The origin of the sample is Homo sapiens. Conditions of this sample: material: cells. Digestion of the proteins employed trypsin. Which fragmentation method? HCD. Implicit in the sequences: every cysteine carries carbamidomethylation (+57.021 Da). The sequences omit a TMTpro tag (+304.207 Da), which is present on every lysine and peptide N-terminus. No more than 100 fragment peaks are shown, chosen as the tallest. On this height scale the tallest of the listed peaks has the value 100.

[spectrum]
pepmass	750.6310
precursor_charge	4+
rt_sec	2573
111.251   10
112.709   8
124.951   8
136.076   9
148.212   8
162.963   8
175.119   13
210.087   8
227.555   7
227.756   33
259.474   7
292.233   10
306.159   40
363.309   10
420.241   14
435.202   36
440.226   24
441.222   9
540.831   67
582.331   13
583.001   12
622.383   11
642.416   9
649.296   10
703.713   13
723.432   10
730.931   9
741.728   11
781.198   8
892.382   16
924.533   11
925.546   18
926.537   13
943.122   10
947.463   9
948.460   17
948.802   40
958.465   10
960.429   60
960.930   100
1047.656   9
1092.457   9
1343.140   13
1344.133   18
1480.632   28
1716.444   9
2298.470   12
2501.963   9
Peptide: DIKDPARDPQYAENEVDEMR (very strong)
Formula: C115[13C]14H205N31[15N]4O44S
Backbone bonds with an ion: 10 of 19
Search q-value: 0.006
Protein: Cytoplasmic dynein 2 light intermediate chain 1 (DYNC2LI1, Q8TCX1)
Residues: 307-326
Species: Homo sapiens
Precursor neutral mass: 2998.495 Da
Order not shown by the fragments: I2-D4, P5-D8, P9-Q10, A12-E13, N14-E15, V16-D17
Assignments: 960.930 y16++ isotope, 540.831 b4++, 960.429 y16++, 306.159 y2, 435.202 y3, 1480.632 y12, 440.226 DPAR internal, 892.382 y7, 420.241 b1, 175.119 y1, 582.331 b10+++, 649.296 y5, 136.076 imm(Y), 1092.457 y9